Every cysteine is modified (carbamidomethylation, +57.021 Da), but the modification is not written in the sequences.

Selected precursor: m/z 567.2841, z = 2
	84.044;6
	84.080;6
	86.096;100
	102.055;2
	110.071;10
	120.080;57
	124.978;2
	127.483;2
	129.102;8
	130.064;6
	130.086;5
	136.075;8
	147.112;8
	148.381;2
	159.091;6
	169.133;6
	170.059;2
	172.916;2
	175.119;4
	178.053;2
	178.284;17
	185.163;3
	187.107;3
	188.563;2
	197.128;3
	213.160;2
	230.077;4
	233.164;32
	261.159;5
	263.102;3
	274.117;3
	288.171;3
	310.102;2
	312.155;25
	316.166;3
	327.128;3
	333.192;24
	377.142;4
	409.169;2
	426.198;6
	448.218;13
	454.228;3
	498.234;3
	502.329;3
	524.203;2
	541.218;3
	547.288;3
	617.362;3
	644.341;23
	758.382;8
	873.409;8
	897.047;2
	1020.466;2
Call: IFDNPVDWK, probability 99%
Theoretical neutral mass: 1132.5553 Da; Backbone bonds with an ion: 8 of 8; Source protein: Multifunctional procollagen lysine hydroxylase and glycosyltransferase LH3 (PLOD3, O60568); Taxon: Homo sapiens; Measured neutral mass: 1132.554 Da
Marked peaks: immonium K-NH3 84.080, immonium L/I 86.096, immonium F 120.080, y1-H2O 129.102, y1-NH3 130.086, y1 147.112, immonium W 159.091, int(PV-CO) 169.133, int(PV) 197.128, int(DN) 230.077, a2 233.164, b2 261.159, int(FD) 263.102, int(PVD) 312.155, y2-NH3 316.166, int(DNP) 327.128, y2 333.192, int(FDN) 377.142, int(DNPV) 426.198, y3 448.218, int(PVDW) 498.234, y4 547.288, y5 644.341, y6 758.382, y7 873.409, y8 1020.466

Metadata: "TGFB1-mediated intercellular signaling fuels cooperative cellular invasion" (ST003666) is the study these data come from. Sample origin: Homo sapiens. Recorded for this sample: material: conditioned medium; strain: follower subpopulation. Proteolytic enzyme: trypsin. Recorded with HCD fragmentation (instrument: Thermo Orbitrap Fusion Lumos Tribrid).